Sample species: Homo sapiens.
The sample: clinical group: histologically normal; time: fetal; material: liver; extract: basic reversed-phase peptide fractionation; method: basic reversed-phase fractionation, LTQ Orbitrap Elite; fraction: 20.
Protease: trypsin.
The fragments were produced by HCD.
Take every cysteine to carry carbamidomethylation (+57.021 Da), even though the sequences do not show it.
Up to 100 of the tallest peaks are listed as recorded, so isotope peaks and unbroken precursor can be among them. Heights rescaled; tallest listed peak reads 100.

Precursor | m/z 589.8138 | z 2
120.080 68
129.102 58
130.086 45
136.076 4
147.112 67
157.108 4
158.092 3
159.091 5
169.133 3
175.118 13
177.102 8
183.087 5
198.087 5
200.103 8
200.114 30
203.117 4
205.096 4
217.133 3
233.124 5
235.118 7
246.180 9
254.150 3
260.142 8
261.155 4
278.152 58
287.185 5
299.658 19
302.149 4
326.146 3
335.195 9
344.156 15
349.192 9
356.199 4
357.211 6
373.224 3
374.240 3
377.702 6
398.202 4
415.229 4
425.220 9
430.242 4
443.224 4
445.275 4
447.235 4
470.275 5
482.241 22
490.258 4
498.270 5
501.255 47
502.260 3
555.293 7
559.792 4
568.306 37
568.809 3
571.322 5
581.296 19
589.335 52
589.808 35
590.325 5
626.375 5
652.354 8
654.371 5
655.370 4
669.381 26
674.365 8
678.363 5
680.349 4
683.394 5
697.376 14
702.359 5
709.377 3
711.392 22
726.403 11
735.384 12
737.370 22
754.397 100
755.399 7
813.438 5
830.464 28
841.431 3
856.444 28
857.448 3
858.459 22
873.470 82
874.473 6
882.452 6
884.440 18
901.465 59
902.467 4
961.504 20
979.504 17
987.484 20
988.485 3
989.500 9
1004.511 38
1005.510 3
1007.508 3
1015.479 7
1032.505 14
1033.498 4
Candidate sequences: {"[Carbamyl]-RPFGPVGFMK": "very strong, 99%"}
PTMs: carbamylation on the N-terminus
Molecular formula: C55H83N15O12S
Mass error: +5.4 ppm
Explained intensity: 67%
Bonds covered: 9 of 9
Observed mass: 1177.613 Da
Order taken from the database: none
Marked peaks:
120.080: imm F
129.102: y1-H2O
130.086: y1-NH3
147.112: y1
177.102: FG-CO internal
200.114: b1
205.096: FG internal
254.150: GPV internal
260.142: y2-H2O
278.152: y2
299.658: b5^2
302.149: PFG internal
349.192: b6^2
377.702: b7^2
425.220: y3
482.241: y4
490.258: y9^2
498.270: PFGPV internal
501.255: b4
502.260: b4 M+1
555.293: PFGPVG internal
581.296: p-NH3^2
589.808: p^2
669.381: a6
678.363: y6
680.349: b6-NH3
697.376: b6
726.403: a7
735.384: y7
737.370: b7-NH3
754.397: b7
755.399: b7 M+1
873.470: a8
874.473: a8 M+1
882.452: y8
884.440: b8-NH3
901.465: b8
902.467: b8 M+1
979.504: y9
1004.511: a9
1005.510: a9 M+1
1015.479: b9-NH3
1032.505: b9